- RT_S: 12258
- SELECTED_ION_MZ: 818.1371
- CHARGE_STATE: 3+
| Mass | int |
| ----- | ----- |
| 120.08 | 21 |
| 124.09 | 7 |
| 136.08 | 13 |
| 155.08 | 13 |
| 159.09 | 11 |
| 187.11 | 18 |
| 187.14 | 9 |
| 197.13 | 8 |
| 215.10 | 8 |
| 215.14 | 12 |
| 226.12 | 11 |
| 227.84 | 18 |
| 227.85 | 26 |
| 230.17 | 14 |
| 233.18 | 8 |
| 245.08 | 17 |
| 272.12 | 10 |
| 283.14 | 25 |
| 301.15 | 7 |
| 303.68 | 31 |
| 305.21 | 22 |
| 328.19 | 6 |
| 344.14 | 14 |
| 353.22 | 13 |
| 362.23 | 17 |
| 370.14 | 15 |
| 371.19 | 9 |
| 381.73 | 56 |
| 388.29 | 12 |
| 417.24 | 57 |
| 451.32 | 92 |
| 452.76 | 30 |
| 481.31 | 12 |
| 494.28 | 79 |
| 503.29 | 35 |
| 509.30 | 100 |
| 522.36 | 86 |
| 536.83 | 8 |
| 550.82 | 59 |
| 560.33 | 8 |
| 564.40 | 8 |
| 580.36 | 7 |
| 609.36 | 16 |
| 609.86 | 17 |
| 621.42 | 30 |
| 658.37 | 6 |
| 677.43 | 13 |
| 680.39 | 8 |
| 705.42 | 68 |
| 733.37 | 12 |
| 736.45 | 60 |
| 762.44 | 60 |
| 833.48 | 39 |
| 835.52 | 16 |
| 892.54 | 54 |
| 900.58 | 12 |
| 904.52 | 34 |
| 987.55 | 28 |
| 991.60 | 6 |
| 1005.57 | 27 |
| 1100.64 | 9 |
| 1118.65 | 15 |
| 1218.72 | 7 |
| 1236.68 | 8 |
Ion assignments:
mz,ion
451.32,y1 +K[TMTpro]
522.36,y2 +A
621.42,y3 +V
736.45,y4 +D
835.52,y5 +V
892.54,y6 +G
991.60,y7 +V
362.23,b1 +[TMTpro]-G
509.30,b2 +F
705.42,b4 +PV
762.44,b5 +G
833.48,b6 +A
904.52,b7 +A
1005.57,b8 +T
1118.65,b9 +L
987.55,b8-H2O
1100.64,b9-H2O
481.31,a2
677.43,a4
187.11,VD-CO internal
187.14,TL-CO internal
197.13,PV internal
215.10,VD internal
215.14,TL internal
245.08,DE internal
272.12,GVD internal
301.15,GAAT internal
328.19,LVD internal
344.14,VDE internal
371.19,VGVD internal
120.08,immonium F
305.21,cleaved tag
Best candidate: [TMTpro]-GFPVGAATLVDEVGVDVAK[TMTpro]
Certainty: 0.99
Alternative assignments: none
Elemental formula: C99[13C]14H184N22[15N]4O33; Calculated mass: 2451.3870 Da; Precursor error: +1.0 ppm; Matched intensity: 59%; Organism: Homo sapiens; Cleavage: one end was not made by the enzyme; Order not shown by the fragments: P3-V4, V10-E12

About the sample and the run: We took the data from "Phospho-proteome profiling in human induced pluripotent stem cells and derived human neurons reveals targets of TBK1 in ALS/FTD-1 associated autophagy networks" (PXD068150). The sample derives from Homo sapiens. Sample details: method: TMTpro 18-plex, Orbitrap HCD MS2. Protease for the digest: trypsin. The spectra were recorded with HCD fragmentation.